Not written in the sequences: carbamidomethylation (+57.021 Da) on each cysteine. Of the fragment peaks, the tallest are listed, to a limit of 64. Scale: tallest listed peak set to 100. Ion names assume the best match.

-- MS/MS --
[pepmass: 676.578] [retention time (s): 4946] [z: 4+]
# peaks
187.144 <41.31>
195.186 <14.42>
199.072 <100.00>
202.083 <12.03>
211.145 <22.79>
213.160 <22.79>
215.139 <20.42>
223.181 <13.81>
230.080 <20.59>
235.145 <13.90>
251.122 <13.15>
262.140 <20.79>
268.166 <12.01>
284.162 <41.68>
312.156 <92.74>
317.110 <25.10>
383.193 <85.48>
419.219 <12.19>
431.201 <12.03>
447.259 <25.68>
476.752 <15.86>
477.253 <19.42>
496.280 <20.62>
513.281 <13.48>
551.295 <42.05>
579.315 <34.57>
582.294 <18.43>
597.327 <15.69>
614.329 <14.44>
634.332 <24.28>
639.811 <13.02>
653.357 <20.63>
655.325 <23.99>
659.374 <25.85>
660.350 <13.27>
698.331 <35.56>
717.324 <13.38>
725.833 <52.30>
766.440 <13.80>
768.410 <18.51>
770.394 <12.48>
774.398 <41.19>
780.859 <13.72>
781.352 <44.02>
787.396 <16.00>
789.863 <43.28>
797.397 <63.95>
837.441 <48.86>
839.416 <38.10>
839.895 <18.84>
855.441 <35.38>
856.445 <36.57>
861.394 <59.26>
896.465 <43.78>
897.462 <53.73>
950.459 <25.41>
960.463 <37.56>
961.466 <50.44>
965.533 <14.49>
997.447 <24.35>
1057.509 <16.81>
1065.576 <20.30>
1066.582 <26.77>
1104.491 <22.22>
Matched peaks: 262.140 -> y2 +DK | 447.259 -> y4 +GK | 950.459 -> y9 | 582.294 -> y11^2+ +GR | 639.811 -> y12^2+ +D | 725.833 -> y14^2+ +GD | 789.863 -> y15^2+ +Q | 997.447 -> y19^2+ | 199.072 -> b2 +[+26.0157]-DG | 312.156 -> b3 +L | 383.193 -> b4 +A | 496.280 -> b5 +L | 597.327 -> b6 +T | 961.466 -> b19^2+ | 717.324 -> y14-NH3^2+ | 780.859 -> y15-H2O^2+ | 781.352 -> y15-NH3^2+ | 579.315 -> b6-H2O | 284.162 -> a3 | 187.144 -> internal LT-CO | 202.083 -> internal SN | 215.139 -> internal LT | 230.080 -> internal ND | 317.110 -> internal SND
Best candidate: [+26.0157]-DGLALTLSNDVQGDDGRPAYGDGKDK
Chance of being right: 0.85
Calculated monoisotopic mass: 2702.2784 Da; Backbone bonds with an ion: 14 of 25; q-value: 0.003

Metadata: The biological source of the sample is Bombyx mori. Experimental condition: material: whole animal; time: egg, freshly laid (white); stage: egg. Peptides were generated by digestion with trypsin. MS2 spectra: HCD, acquired on Orbitrap Exploris 480.